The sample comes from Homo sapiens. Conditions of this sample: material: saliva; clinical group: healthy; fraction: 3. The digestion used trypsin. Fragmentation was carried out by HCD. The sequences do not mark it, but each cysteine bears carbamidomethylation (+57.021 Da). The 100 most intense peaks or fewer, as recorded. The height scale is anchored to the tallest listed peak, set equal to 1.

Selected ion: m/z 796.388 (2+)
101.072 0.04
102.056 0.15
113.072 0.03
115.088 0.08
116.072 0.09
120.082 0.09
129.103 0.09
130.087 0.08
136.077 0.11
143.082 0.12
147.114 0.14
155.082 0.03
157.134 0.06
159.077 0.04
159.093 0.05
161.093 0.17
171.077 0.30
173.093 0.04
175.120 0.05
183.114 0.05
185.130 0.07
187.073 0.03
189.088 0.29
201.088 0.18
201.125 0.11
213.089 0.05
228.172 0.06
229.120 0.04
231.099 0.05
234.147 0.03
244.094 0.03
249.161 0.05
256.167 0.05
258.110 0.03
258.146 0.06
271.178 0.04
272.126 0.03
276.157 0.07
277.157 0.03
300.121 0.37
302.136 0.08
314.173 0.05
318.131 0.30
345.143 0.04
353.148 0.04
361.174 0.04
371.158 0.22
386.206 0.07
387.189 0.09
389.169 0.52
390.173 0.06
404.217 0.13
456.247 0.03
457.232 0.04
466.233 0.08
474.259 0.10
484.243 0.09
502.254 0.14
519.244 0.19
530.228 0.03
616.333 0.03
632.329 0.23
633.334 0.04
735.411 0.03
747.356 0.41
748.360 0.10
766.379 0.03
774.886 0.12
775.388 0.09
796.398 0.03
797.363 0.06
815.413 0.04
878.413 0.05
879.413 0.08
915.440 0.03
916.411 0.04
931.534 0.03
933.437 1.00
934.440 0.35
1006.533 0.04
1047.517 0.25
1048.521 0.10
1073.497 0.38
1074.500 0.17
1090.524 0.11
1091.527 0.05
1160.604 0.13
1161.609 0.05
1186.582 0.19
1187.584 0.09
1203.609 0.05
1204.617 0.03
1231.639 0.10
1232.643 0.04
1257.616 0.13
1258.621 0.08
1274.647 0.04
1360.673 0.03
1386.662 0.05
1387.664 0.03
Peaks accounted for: 147.114 = y1 +K, 276.157 = y2 +E, 404.217 = y3 +Q, 519.244 = y4 +D, 632.329 = y5 +L, 747.356 = y6 +D, 933.437 = y7 +W, 1090.524 = y8 +R[Deamidated], 1203.609 = y9 +L, 1274.647 = y10 +A, 189.088 = b2 +ST, 318.131 = b3 +E, 389.169 = b4 +A, 502.254 = b5 +L, 129.103 = y1-18, 130.087 = y1-17, 258.146 = y2-18, 386.206 = y3-18, 387.189 = y3-17, 916.411 = y7-17, 1073.497 = y8-17, 1186.582 = y9-17, 1257.616 = y10-17, 1386.662 = y11-17, 171.077 = b2-18, 300.121 = b3-18, 371.158 = b4-18, 484.243 = b5-18, 161.093 = a2, 361.174 = a4, 474.259 = a5, 157.134 = int. AL-28, 173.093 = int. EA-28, 185.130 = int. AL, 201.088 = int. EA, 201.125 = int. DL-28, 213.089 = int. TE-18, 229.120 = int. DL, 231.099 = int. TE, 244.094 = int. DQ, 258.110 = int. QE, 271.178 = int. LR[Deamidated], 302.136 = int. TEA, 314.173 = int. EAL, 530.228 = int. WDLD, 101.072 = Q immonium, 102.056 = E immonium, 159.093 = W immonium, 390.173 = b4 13C, 633.334 = y5 13C, 748.360 = y6 13C, 934.440 = y7 13C, 1074.500 = y8-17 13C, 1091.527 = y8 13C, 1187.584 = y9-17 13C, 1204.617 = y9 13C, 1258.621 = y10-17 13C, 1387.664 = y11-17 13C
Best match: STEALR[Deamidated]WDLDQEK
Est. probability: 0.99
Also possible: none in contention
PTMs: citrullination on R6
Formula: C68H106N18O26
Monoisotopic mass: 1590.7526 Da
Protein's organism: Homo sapiens
Order not fixed by the main ion series: S1-T2